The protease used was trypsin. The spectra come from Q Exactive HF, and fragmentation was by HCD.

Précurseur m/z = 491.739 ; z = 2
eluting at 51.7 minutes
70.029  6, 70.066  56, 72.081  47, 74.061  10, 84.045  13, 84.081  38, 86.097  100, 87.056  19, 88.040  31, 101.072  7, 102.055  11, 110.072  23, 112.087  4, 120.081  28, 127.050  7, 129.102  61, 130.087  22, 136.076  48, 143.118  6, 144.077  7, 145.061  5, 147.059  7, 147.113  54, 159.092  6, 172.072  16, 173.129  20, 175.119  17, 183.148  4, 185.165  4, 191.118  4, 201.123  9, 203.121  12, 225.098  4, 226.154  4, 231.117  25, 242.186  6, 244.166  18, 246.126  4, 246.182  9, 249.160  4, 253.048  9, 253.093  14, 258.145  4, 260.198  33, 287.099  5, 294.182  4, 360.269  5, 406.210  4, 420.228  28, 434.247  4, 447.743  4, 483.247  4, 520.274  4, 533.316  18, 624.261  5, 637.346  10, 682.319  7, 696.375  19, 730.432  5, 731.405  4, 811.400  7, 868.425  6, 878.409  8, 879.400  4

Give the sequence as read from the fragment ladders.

The precursor is at m/z 491.739, its charge is 2+, and its neutral mass is 981.463 Da.

The y-ion series, read from the C-terminus, with a start of 19.018 (water plus a proton):
y1 147.113: +128.095 = K
y2 246.182: +99.069 = V
y ion 420.228: +174.046 = maybe S + S
y ion 533.316: +113.088 = L/I
y ion 696.375: +163.059 = Y
y ion 811.400: +115.025 = D
y ion 868.425: +57.025 = G
Step from the final y ion to the whole peptide (MH+): 114.05 = N

The b series is read from the N-terminus and starts from a proton (1.007):
b2 172.072: +171.065 = a gap that may be G + N (this step gives no order)
b3 287.099: +115.027 = D

These singly charged ions give only part of the sequence: NGDYL<174.046>VK. I and L are not distinguished.

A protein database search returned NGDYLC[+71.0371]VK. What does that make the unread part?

C[+71.0371] weighs 174.046, for the gap of 174.046.
Its calculated mass is 981.459 Da, and the precursor gives 981.463.

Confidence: 0.90
Ions assigned:
72.081  imm(V)
84.081  imm(K-NH3)
86.097  imm(L/I)
87.056  a1
88.040  imm(D)
129.102  y1-H2O
130.087  y1-NH3
136.076  imm(Y)
144.077  a2
147.113  y1
172.072  b2
246.182  y2
287.099  b3
406.210  y6^2
420.228  y3
533.316  y4
696.375  y5
811.400  y6
868.425  y7